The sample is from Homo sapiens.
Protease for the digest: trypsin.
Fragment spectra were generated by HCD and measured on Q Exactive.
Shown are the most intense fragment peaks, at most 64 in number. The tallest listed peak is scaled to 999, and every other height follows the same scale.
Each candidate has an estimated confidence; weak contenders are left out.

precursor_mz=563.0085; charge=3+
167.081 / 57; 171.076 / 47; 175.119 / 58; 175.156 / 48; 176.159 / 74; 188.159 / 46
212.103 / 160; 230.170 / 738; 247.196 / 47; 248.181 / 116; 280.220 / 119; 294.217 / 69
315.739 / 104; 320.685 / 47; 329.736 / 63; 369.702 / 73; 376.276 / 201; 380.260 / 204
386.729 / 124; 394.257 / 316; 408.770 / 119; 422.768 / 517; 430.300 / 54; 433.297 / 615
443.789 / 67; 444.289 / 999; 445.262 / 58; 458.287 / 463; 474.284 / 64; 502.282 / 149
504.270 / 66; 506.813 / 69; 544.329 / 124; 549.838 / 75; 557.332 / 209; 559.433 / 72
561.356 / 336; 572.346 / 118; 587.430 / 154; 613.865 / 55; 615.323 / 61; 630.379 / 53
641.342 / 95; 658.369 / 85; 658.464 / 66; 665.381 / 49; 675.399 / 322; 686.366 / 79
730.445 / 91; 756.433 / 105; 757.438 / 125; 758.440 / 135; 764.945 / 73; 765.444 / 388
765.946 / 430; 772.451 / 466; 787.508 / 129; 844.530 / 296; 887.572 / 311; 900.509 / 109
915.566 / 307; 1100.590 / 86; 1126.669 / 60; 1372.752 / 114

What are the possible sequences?
[TMT6plex]-K[TMT6plex]AERSHSGK[TMT6plex]
Estimated confidence: probable, 90%
Could also be: none

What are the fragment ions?
376.276 [y1], 433.297 [y2], 1100.590 [y8], 587.430 [b1], 294.217 [b1(2+)], 658.464 [b2], 329.736 [b2(2+)], 787.508 [b3], 394.257 [b3(2+)], 320.685 [y4-17(2+)], 506.813 [b5-18(2+)], 559.433 [a1], 557.332 [precursor-17(3+)], 230.170 [tag ion]

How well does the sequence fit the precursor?
Taking 563.0121 as the calculated m/z, the error equals -6.4 ppm.